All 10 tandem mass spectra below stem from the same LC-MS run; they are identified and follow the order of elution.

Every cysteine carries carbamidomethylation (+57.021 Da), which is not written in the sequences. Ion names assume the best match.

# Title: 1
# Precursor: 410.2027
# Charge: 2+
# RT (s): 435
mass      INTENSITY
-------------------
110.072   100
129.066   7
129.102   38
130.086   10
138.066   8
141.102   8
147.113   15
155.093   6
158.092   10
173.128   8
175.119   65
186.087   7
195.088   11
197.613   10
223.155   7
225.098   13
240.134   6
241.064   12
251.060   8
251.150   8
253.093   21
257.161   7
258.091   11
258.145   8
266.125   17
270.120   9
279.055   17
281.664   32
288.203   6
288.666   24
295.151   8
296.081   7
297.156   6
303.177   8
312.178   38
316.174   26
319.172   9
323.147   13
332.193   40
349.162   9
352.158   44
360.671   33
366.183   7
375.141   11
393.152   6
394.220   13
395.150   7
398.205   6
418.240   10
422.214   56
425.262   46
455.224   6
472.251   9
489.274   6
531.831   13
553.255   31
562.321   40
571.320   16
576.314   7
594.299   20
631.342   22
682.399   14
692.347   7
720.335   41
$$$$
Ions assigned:
mz,ion
129.066,b2+
158.092,y1-NH3+
175.119,y1+
319.172,y3+
418.240,y4+
472.251,y5-NH3+
489.274,y5+
576.314,y6+
ID: AGDSAVGSR (confidence 0.90)
Elemental formula: C31H54N12O14 | Bonds covered: 6 of 8 | Order not fixed by the main ion series: A1-G2, G7-S8

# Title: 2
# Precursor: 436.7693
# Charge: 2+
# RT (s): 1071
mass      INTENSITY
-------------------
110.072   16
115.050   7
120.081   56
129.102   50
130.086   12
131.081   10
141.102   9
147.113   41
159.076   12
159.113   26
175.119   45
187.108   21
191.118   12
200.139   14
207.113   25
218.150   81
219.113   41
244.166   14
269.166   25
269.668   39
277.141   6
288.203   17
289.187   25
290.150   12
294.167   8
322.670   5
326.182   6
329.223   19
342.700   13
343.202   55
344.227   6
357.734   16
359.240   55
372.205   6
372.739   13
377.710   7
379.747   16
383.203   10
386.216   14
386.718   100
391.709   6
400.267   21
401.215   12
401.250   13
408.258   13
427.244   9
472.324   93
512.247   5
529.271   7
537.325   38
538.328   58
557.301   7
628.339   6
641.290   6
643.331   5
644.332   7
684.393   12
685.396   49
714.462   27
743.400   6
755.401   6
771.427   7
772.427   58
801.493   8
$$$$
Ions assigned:
mz,ion
131.081,a2+
159.076,b2+
175.119,y1+
288.203,y2+
357.734,y5++
359.240,y3+
383.203,b3-H2O+
401.215,b3+
401.250,y6++
472.324,y4+
714.462,y5+
801.493,y6+
ID: ASK[+114.0429]LAIR (confidence 0.90) / ASK[+114.0429]IALR (confidence 0.10)
The sequence fits with Ile and with Leu.
Elemental formula: C37H69N13O11 | Bonds covered: 6 of 6 | Order not fixed by the main ion series: none

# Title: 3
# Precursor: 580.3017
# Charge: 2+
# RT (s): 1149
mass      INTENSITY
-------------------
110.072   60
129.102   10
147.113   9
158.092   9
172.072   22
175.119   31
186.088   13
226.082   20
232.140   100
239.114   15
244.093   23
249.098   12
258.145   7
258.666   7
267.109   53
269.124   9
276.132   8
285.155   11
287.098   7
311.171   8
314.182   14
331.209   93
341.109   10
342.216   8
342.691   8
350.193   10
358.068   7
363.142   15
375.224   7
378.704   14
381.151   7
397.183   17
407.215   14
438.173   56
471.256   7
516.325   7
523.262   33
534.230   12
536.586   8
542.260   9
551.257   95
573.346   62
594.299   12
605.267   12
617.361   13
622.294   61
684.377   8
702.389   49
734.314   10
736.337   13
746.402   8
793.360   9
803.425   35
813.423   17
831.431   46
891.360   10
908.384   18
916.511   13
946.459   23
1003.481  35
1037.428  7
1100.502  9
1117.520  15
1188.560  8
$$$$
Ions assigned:
mz,ion
129.102,y1-H2O+
147.113,y1+
226.082,b2-H2O+
244.093,b2+
258.145,y2-H2O+
375.224,y3+
617.361,y4+
746.402,y5+
803.425,y6+
916.511,y7+
ID: ENLGEK[+114.0429]VEK (confidence 0.90)
Elemental formula: C48H82N14O19 | Bonds covered: 6 of 8 | Order not fixed by the main ion series: E1-N2, V7-E8

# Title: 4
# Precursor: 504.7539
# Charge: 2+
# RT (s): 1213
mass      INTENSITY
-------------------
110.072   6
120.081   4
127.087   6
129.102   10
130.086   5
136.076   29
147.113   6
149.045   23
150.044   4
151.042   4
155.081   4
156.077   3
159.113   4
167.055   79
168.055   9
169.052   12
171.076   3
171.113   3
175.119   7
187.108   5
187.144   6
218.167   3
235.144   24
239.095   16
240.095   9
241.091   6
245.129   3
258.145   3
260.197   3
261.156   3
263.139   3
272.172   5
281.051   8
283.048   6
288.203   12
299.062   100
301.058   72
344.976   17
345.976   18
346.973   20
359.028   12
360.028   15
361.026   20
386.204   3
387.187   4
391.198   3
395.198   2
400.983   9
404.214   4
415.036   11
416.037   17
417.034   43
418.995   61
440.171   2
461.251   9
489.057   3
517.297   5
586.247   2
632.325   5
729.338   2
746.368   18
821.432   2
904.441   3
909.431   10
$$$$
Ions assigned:
mz,ion
129.102,y1-H2O+
130.086,y1-NH3+
136.076,Imm-Y
147.113,y1+
235.144,a2+
245.129,b2-H2O+
258.145,y2-H2O+
263.139,b2+
386.204,y3-H2O+
387.187,y3-NH3+
404.214,y3+
517.297,y4+
632.325,y5+
729.338,y6-NH3+
746.368,y6+
909.431,y7+
ID: VYNDIQEK (confidence 0.99)
Elemental formula: C44H69N11O16 | Bonds covered: 6 of 7 | Order not fixed by the main ion series: Q6-E7

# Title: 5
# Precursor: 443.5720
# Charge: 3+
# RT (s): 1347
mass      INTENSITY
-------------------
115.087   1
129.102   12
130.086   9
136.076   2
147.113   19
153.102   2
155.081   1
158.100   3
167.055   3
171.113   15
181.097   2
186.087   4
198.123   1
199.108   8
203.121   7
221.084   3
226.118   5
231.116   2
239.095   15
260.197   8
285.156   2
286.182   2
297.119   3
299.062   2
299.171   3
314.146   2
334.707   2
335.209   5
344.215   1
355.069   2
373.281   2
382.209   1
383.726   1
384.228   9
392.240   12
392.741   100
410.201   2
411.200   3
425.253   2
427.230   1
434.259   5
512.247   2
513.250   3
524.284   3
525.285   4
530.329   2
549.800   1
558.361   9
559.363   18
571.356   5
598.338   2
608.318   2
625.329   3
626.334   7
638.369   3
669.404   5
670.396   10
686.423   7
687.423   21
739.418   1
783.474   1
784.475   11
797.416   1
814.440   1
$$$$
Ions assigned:
mz,ion
129.102,y1-H2O+
130.086,y1-NH3+
147.113,y1+
203.121,a2+
231.116,b2+
286.182,y5++
549.800,y10++
571.356,y5+
797.416,y7-NH3+
814.440,y7+
ID: MVANVQDPAQKK (confidence 0.90)
Elemental formula: C56H97N17O18S | Bonds covered: 4 of 11 | Order not fixed by the main ion series: M1-V2, A3-V5, Q6-D7, P8-K11
Apparently also in the isolation window: TPQGQIIK (2+), giving b2+ 199.108, y2+ 260.197, y3+ 373.281, b5+ 512.247, y5+ 558.361, b6+ 625.329, y6+ 686.423, y7+ 783.474

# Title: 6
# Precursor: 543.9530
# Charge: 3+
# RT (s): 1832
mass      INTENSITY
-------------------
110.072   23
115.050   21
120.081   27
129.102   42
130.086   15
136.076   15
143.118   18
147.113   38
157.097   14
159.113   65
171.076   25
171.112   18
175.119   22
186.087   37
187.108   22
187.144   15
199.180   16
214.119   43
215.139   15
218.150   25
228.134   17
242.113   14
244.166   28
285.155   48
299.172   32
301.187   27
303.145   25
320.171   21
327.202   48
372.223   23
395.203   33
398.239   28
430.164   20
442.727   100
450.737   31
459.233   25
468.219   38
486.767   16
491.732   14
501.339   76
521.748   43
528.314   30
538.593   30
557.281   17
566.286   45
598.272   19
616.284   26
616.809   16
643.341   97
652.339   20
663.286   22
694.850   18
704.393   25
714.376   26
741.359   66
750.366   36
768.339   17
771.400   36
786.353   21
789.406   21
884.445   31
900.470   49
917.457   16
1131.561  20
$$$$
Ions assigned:
mz,ion
129.102,a2+
130.086,y1-NH3+
147.113,y1+
157.097,b2+
285.155,b3+
372.223,y2-NH3+
398.239,b4+
557.281,y9-H2O++
566.286,y9++
616.809,y10++
704.393,y5+
1131.561,y9+
ID: VGQITPSDQSDLK[+114.0429]K (confidence 0.90)
Elemental formula: C68H116N20O26 | Bonds covered: 6 of 13 | Order not fixed by the main ion series: V1-G2, P6-Q9, S10-K13

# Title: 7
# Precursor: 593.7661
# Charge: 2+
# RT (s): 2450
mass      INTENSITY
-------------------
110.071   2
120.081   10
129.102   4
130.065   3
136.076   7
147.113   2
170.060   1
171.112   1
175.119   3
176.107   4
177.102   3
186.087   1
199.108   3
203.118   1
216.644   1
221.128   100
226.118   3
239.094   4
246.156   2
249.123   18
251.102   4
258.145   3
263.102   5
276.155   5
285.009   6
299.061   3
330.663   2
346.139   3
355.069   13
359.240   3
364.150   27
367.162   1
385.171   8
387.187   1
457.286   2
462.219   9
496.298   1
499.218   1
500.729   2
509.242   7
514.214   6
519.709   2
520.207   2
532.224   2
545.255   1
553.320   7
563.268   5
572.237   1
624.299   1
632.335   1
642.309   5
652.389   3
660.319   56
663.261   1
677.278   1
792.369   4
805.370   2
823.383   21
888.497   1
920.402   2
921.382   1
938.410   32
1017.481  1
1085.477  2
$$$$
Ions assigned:
mz,ion
120.081,Imm-F
129.102,y1-H2O+
136.076,Imm-Y
147.113,y1+
171.112,internal PT-CO
199.108,internal PT
221.128,a2+
249.123,b2+
258.145,y2-H2O+
263.102,internal FD
276.155,y2+
330.663,y6++
346.139,b3-H2O+
364.150,b3+
385.171,internal PTGE
387.187,y3-H2O+
462.219,y4+
514.214,internal PTGEE
545.255,y5-H2O+
563.268,y5+
642.309,y6-H2O+
660.319,y6+
805.370,y7-H2O+
823.383,y7+
920.402,y8-H2O+
921.382,y8-NH3+
938.410,y8+
1085.477,y9+
ID: TFDYPTGEEK (confidence 0.99)
Elemental formula: C53H75N11O20 | Bonds covered: 8 of 9 | Order not fixed by the main ion series: G7-E8

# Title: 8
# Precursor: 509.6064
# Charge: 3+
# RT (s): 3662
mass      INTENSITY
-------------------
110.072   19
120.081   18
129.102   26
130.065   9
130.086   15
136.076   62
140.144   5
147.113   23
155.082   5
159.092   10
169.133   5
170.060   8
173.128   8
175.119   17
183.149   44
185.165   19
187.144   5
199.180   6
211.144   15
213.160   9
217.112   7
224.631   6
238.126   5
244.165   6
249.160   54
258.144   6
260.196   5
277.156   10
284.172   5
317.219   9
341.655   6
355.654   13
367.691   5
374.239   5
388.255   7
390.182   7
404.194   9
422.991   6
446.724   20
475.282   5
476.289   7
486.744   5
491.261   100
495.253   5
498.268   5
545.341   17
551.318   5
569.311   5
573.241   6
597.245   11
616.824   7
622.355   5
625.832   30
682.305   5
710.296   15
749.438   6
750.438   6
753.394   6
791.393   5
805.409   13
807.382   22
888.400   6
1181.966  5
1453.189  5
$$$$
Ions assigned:
mz,ion
129.102,y1-H2O+
130.086,y1-NH3+
136.076,Imm-Y
147.113,y1+
249.160,a2+
260.196,y2+
277.156,b2+
317.219,y3+
388.255,y4+
498.268,y8++
551.318,y5+
616.824,y11-H2O++
622.355,y6+
625.832,y11++
753.394,y7+
ID: YIPGTK[+114.0429]MAYAGLK (confidence 0.99)
Elemental formula: C70H111N17O19S | Bonds covered: 9 of 12 | Order not fixed by the main ion series: Y1-I2, P3-T5

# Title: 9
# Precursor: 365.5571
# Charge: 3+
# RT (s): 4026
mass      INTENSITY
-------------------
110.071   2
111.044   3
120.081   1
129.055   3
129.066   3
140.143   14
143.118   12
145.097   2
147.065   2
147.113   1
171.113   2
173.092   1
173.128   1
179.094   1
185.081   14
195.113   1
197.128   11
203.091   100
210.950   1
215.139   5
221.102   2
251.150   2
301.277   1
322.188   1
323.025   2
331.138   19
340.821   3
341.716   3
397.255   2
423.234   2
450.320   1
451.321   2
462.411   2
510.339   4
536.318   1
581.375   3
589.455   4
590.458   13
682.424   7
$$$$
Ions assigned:
mz,ion
110.071,Imm-H
147.113,y1+
215.139,a2+
341.716,y6++
397.255,y3+
510.339,y4+
581.375,y5+
682.424,y6+
ID: EIGITALHIK (confidence 0.90)
Elemental formula: C50H87N13O14 | Bonds covered: 5 of 9 | Order not fixed by the main ion series: E1-I4, H8-I9

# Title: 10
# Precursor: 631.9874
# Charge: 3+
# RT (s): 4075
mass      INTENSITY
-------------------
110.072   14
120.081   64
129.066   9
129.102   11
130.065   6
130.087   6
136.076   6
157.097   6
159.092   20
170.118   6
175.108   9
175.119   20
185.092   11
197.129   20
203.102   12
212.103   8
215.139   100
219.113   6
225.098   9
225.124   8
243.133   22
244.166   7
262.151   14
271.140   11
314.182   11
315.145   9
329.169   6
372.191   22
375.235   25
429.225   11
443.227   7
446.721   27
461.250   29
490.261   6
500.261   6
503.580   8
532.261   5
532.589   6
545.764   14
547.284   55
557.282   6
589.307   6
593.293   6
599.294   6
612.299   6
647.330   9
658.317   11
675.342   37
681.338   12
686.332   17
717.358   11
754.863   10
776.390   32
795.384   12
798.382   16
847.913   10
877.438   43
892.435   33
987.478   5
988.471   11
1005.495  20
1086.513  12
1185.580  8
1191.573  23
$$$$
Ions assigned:
mz,ion
120.081,Imm-F
159.092,Imm-W
175.119,y1+
215.139,a2+
219.113,internal FA
225.124,b2-H2O+
243.133,b2+
262.151,y2+
314.182,internal AK[+114.0429]
315.145,internal WQ
329.169,y6-H2O++
372.191,b3-H2O+
375.235,y3+
429.225,internal K[+114.0429]W
443.227,b4-H2O+
461.250,internal FAK[+114.0429]
490.261,y4+
500.261,b7-H2O++
547.284,y5+
557.282,internal K[+114.0429]WQ
647.330,internal FAK[+114.0429]W
658.317,y6-NH3+
675.342,y6+
717.358,y11++
776.390,y7+
877.438,y8+
987.478,y9-H2O+
988.471,y9-NH3+
1005.495,y9+
1191.573,y10+
ID: EIFAK[+114.0429]WQTTQGDISR (confidence 0.99)
Elemental formula: C83H128N24O27 | Bonds covered: 12 of 14 | Order not fixed by the main ion series: E1-I2, F3-A4
Apparently also in the isolation window: TTVSHWVGHPNFEMVR (3+), giving b2+ 203.102, y5+ 681.338, y6+ 795.384, y7+ 892.435, y9+ 1086.513, y10+ 1185.580

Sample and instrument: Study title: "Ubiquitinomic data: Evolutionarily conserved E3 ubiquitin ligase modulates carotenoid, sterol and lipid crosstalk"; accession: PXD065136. The sample derives from Phaffia rhodozyma. The study asks how the E3 ubiquitin ligase PTR1 regulates carotenoid, sterol and lipid metabolism in the astaxanthin-producing yeast Xanthophyllomyces dendrorhous. Ubiquitinated peptides from wild-type strain CBS 6938 cells were compared with those from a PTR1-disrupted mutant. The digestion used trypsin. MS/MS on Q Exactive HF-X, fragmentation by HCD.